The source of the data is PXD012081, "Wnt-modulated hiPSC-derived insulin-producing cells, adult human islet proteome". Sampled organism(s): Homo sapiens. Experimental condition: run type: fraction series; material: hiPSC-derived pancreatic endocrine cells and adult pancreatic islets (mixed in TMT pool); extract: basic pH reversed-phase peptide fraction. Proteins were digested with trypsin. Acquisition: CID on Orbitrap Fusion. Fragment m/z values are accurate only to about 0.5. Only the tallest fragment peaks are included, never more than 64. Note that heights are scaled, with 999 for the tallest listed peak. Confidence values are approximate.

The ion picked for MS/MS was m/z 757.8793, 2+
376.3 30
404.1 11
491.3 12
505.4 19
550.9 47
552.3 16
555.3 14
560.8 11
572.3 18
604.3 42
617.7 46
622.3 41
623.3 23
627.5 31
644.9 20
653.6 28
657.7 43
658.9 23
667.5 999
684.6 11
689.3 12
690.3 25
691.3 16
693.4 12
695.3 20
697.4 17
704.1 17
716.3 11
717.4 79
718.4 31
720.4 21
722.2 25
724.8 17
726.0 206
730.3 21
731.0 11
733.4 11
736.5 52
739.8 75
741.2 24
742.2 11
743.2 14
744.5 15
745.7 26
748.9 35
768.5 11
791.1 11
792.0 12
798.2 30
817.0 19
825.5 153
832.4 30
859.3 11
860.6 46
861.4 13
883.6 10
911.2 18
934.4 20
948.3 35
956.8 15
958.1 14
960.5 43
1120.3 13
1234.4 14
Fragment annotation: 798.2 -> y6; 604.3 -> b3; 717.4 -> b4; 832.4 -> b5; 960.5 -> b6; 748.9 -> p-18(2+); 718.4 -> b4 iso1
Possible peptides:
* [TMT6plex]-NFILDQC[Carbamidomethyl]NVY (90%)
Modified residues: a TMT 6/10/11-plex tag on the N-terminus and carbamidomethylation on C7; Mass error: +0.2 ppm; Taxon: Homo sapiens